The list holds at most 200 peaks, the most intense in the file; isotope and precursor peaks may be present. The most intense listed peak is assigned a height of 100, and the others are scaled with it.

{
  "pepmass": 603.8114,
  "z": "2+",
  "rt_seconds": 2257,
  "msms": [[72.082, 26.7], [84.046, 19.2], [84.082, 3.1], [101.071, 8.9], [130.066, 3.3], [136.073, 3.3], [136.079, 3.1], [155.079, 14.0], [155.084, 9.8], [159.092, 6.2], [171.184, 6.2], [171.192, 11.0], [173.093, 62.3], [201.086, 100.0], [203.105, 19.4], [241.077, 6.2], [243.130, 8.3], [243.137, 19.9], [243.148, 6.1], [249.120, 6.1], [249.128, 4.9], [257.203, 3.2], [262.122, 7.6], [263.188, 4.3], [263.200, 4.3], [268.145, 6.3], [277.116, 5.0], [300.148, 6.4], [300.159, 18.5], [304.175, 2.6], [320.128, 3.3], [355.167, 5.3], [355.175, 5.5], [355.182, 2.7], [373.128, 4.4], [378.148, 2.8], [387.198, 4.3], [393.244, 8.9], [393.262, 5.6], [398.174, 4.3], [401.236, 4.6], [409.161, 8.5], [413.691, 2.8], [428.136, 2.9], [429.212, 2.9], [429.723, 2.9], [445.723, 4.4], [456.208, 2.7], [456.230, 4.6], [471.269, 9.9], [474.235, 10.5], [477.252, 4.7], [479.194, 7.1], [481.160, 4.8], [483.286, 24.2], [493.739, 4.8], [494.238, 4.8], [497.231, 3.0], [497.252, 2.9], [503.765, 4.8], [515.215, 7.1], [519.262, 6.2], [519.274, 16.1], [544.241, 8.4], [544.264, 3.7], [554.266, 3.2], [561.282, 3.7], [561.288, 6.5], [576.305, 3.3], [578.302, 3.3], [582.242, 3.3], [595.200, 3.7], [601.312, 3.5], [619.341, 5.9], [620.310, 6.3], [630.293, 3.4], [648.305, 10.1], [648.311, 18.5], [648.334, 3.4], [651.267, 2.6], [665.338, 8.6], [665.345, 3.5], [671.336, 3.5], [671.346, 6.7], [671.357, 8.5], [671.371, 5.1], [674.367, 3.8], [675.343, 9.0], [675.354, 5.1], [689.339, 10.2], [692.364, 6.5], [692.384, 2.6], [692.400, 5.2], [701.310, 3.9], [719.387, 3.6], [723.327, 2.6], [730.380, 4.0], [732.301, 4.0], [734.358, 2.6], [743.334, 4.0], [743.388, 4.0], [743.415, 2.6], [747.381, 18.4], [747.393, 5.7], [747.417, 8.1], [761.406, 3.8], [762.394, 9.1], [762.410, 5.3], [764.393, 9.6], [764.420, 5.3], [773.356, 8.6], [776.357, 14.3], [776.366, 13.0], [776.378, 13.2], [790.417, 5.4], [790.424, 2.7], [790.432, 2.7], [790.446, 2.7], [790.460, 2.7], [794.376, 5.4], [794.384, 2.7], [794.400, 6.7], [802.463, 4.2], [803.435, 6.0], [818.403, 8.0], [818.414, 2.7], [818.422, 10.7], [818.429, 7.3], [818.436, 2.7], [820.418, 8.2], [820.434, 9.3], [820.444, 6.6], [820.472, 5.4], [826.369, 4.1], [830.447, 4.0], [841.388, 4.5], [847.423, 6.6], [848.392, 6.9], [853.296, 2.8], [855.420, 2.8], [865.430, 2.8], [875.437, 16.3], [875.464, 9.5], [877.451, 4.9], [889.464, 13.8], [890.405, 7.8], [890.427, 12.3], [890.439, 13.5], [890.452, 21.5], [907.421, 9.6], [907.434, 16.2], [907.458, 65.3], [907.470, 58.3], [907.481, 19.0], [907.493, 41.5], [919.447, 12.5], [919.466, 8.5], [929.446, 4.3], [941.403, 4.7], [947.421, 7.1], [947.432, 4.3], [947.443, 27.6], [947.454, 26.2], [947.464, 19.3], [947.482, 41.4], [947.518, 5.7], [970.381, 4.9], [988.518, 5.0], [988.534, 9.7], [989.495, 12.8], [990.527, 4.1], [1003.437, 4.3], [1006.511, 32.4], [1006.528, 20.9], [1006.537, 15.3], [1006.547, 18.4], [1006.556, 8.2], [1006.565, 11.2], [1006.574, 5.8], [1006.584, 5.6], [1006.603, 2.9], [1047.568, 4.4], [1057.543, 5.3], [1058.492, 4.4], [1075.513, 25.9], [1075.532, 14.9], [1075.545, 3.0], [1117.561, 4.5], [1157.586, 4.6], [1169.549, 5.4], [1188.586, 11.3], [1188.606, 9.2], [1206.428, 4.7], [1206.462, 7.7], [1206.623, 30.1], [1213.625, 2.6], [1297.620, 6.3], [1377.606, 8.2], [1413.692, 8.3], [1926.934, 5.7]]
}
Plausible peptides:
* AEVSQRFEQL (firm, 99%)
Modifications: none
Elemental formula: C52H83N15O18
Explained intensity: 28%
Cleavages seen: 8 of 9
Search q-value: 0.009
Protein match: Microtubule-actin cross-linking factor 1, isoforms 1/2/3/4/5 (MACF1, Q9UPN3)
Protein's organism: Homo sapiens
Observed mass: 1205.608 Da
Ion assignments: 72.082 -> immonium V, 101.071 -> immonium Q, 173.093 -> a2, 201.086 -> b2, 243.137 -> y2-NH3, 300.159 -> b3, 445.723 -> y7-NH3 2+, 471.269 -> internal VSQR, 474.235 -> b8 2+, 497.231 -> b5-H2O, 503.765 -> y8 2+, 519.262 -> internal SQRF, 671.346 -> b6, 674.367 -> y5-H2O, 675.343 -> y5-NH3, 692.364 -> y5, 790.417 -> a7, 818.422 -> b7, 820.434 -> y6, 890.439 -> y7-NH3, 907.458 -> y7, 919.466 -> a8, 929.446 -> b8-H2O, 947.454 -> b8, 988.518 -> y8-H2O, 989.495 -> y8-NH3, 1006.528 -> y8, 1058.492 -> b9-NH3, 1075.513 -> b9, 1117.561 -> y9-H2O

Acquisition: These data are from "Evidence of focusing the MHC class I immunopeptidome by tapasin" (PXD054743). Sample species: Homo sapiens. Non-denaturing cell lysis, MHC class I immunoaffinity purification with pan-HLA class I antibody W6/32, acid elution of peptides, fractionation into 9 peptide pools per line; DDA on a SCIEX TripleTOF 5600+. Sample details: strain: LCL 721.220; material: B-lymphoblast cell line; genotype: HLA-B*44:02 with tapasin; extract: MHC class I immunoaffinity purified peptides, acid eluted; fraction: 5. Take into account that no protease digestion was applied to these peptides. Instrument used: TripleTOF 5600.